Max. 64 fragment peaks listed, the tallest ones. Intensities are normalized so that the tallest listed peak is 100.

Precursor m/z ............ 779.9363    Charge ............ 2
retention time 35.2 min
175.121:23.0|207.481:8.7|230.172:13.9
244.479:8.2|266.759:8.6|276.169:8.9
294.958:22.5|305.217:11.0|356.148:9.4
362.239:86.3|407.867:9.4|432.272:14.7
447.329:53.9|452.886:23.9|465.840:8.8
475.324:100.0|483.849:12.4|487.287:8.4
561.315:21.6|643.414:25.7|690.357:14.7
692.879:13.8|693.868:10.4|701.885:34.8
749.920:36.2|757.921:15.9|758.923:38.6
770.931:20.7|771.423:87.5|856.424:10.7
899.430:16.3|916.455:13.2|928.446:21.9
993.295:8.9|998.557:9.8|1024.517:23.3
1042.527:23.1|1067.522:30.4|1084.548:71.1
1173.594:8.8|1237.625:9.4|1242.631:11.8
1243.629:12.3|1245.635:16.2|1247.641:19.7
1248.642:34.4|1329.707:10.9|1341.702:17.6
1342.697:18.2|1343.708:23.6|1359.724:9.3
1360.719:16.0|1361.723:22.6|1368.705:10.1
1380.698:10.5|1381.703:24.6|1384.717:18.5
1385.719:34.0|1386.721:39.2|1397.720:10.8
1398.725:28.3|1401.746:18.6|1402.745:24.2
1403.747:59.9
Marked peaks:
175.121  y1
276.169  y2
305.217  intact tag
356.148  internal PEE
362.239  b1
432.272  y3
447.329  a2
475.324  b2
561.315  y4
643.414  b4
690.357  y5
692.879  b10++
770.931  precursor-H2O++
771.423  precursor-NH3++
899.430  y7-NH3
916.455  y7
998.557  b7
1067.522  y9-NH3
1084.548  y9
Sequence: (+304.21)-GIPAPEEERTR (confidence 0.99)
PTMs: a TMTpro tag on the N-terminus; Calculated mass: 1557.8436 Da; Error: +9.3 ppm; Matched intensity: 42%; Cleavages seen: 8 of 10; Protein: Activator of 90 kDa heat shock protein ATPase homolog 1 (Ahsa1, Q8BK64); Protein's organism: Mus musculus; Observed mass: 1557.858 Da

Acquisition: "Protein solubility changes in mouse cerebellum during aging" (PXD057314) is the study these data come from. The sample material stems from Mus musculus. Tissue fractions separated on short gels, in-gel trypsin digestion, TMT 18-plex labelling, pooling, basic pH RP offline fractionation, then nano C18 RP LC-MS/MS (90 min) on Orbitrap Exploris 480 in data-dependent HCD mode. Experimental condition: run type: fraction series; material: cerebellum; fraction: 42. Enzyme: trypsin. The fragmentation method was HCD, and the measurements were made on Orbitrap Exploris 480.